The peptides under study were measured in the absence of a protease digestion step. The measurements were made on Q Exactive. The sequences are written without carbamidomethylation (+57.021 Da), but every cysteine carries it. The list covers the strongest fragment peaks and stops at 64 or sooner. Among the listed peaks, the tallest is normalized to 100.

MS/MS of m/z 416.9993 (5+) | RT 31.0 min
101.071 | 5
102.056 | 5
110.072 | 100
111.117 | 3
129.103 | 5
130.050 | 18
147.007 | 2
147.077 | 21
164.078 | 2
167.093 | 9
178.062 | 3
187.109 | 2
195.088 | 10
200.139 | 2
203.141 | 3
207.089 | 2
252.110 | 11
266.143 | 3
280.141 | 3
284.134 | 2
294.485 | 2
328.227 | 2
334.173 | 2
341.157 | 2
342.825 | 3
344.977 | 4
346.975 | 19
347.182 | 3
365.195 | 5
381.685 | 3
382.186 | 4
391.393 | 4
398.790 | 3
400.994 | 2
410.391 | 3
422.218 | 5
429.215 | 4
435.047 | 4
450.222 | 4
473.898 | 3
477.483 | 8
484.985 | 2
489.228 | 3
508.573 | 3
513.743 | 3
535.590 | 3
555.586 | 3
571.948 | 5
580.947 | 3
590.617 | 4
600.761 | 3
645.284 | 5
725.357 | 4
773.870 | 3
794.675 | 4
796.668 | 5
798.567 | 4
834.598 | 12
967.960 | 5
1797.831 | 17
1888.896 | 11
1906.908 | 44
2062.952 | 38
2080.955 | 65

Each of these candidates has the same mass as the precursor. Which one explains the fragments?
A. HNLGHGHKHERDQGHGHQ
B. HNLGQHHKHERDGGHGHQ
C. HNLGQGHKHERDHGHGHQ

A, HNLGHGHKHERDQGHGHQ.

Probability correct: 0.99
What each peak is:
110.07,immonium H
2080.96,parent
147.08,y1
130.05,y1-NH3
1797.83,b16
252.11,b2
422.22,b4
967.96,b17^2+
365.20,b3
102.06,immonium E
101.07,immonium Q
580.95,b15^3+
489.23,y12^3+
280.14,b5^2+
600.76,y10^2+
773.87,b13^2+
347.18,b3-H2O
341.16,y3
294.49,b8^3+
284.13,y2